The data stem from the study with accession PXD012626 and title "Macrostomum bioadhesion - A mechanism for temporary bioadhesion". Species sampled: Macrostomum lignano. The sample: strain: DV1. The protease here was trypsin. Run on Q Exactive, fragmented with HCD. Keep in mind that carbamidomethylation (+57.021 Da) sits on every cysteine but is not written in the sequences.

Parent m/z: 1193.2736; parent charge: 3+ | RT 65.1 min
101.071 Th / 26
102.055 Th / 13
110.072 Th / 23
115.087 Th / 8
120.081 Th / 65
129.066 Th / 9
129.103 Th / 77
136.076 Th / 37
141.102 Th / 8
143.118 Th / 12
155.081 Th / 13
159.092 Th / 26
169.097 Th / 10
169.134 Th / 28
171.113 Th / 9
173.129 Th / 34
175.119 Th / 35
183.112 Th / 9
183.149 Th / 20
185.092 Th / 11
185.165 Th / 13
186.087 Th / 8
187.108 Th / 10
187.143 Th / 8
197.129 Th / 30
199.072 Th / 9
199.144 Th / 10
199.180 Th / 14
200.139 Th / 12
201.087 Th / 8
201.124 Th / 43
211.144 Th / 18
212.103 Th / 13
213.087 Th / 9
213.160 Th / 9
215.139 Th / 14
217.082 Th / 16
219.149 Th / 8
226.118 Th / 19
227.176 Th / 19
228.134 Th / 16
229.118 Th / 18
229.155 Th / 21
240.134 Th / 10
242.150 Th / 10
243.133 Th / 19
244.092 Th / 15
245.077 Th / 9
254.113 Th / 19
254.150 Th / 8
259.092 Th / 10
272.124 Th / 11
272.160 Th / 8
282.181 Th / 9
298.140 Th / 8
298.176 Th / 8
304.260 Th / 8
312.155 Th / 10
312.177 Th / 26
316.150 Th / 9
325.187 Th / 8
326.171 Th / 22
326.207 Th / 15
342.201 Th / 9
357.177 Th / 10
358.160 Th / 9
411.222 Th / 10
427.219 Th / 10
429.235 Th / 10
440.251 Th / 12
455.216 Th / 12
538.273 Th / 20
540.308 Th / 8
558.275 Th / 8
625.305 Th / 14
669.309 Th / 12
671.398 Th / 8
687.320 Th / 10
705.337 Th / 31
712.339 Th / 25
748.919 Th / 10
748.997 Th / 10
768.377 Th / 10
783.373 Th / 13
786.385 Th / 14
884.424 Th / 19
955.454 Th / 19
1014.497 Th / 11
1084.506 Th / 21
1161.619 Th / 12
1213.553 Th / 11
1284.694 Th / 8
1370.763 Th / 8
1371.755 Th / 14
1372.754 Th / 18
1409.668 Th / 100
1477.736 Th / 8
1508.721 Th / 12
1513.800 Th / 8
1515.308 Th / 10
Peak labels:
mz,ion
175.119,y1+ +R
312.177,y2+ +H
538.273,y4+ +PE
625.305,y5+ +S
712.339,y6+ +S
783.373,y7+ +A
884.424,y8+ +T
955.454,y9+ +A
1084.506,y10+ +E
1213.553,y11+ +E
1409.668,y13+ +PV
705.337,y13++
1508.721,y14+ +V
201.124,b2+ +SL
429.235,b4+ +LD
558.275,b5+ +E
687.320,b6+ +E
786.385,b7+ +V
1014.497,b9+ +VE
183.112,b2-H2O+
411.222,b4-H2O+
669.309,b6-H2O+
768.377,b7-H2O+
173.129,a2+
254.113,int(SSP-H2O)
254.150,int(SAL-H2O)
272.124,int(SSP)
272.160,int(SAL)
298.140,int(VES-H2O)
316.150,int(VES)
326.171,int(PVE)
342.201,int(LLD)
358.160,int(LDE)
455.216,int(PVEE)
102.055,immonium E
110.072,immonium H
Peptide call: SLLDEEVVESALKVLESEVVPVEEATASSPEHR - 0.98
Mods: none; Formula: C154H253N39O58; Theoretical neutral mass: 3576.8047 Da; Mass error: -1.6 ppm; Explained intensity: 41%; Bonds covered: 18 of 32; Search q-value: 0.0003; Order taken from the database: S1-L2, L3-D4, V8-E9, S10-V19, P21-V22, P30-E31